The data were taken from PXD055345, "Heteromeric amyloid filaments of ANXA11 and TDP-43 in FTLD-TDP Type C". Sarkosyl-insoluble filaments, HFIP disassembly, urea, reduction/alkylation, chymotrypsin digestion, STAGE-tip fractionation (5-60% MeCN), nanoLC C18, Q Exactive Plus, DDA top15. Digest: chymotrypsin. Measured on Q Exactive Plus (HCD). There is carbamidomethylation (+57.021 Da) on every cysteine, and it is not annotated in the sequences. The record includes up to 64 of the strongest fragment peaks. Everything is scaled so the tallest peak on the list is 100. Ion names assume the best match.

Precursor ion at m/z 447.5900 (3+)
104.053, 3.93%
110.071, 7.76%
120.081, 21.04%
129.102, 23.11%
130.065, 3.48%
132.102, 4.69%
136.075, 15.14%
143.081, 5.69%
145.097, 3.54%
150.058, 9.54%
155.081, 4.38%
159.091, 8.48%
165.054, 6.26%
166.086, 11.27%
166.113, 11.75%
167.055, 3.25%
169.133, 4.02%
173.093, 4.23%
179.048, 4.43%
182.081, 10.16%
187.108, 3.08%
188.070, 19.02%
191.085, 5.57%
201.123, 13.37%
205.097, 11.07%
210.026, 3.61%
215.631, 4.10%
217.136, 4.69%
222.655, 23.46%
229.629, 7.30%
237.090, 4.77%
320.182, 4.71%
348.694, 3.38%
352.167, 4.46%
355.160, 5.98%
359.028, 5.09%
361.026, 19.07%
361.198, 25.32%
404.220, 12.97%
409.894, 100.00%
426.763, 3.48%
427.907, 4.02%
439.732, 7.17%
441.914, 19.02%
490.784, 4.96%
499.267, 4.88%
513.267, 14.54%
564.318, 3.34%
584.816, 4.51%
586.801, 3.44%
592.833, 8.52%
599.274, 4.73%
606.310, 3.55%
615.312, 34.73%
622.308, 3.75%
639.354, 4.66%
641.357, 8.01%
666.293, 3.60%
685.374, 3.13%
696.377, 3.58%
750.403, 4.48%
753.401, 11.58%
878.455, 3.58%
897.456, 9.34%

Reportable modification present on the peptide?
No modifications to list.

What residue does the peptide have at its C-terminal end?
L/I, leucine or isoleucine.

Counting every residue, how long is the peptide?
Length: 12 residues.

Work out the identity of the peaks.
120.081 -> imm. F, 132.102 -> y1, 222.655 -> y3^2, 229.629 -> b4^2, 320.182 -> y5-NH3^2, 348.694 -> y6-NH3^2, 361.198 -> b3, 441.914 -> precursor-NH3^3, 490.784 -> y9^2, 564.318 -> y10^2, 592.833 -> y11^2, 639.354 -> y5-NH3, 685.374 -> b7, 696.377 -> y6-NH3, 753.401 -> y7-NH3, 897.456 -> b9

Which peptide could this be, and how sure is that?
1. RGFPLGGPDRRL | 99%

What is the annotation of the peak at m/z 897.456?
The peak at m/z 897.456 is b9: the first 9 residues (RGFPLGGPD), charge 1+.

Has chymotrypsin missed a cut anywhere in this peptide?
The peptide has 1, after L5.

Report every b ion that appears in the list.
b3, b4, b7 and b9.

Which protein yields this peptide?
Putative RNA-binding protein 15B (RBM15B, Q8NDT2), residues 474 to 485; number of other genes with the same peptide: 1.